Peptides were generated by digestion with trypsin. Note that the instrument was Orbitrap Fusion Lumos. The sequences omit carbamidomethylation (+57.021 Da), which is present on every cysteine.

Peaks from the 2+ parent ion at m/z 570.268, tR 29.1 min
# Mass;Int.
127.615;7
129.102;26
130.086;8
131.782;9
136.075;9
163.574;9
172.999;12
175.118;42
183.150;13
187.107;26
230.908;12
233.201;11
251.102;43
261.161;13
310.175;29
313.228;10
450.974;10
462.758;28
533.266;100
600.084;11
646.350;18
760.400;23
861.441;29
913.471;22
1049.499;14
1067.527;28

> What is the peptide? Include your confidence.
DYTNLPSSSR
Match probability: 99%

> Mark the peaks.
immonium Y at 136.075, y1 at 175.118, a2 at 251.102, y5 at 533.266, y6 at 646.350, y7 at 760.400, y8 at 861.441

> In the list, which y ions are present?
y1, y5, y6, y7 and y8.

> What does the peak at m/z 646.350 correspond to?
The peak at m/z 646.350 comes from y6, that is, the last 6 residues (LPSSSR), charge 1+.

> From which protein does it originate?
Macrophage colony-stimulating factor 1 receptor (CSF1R, P07333), residues 922 to 931.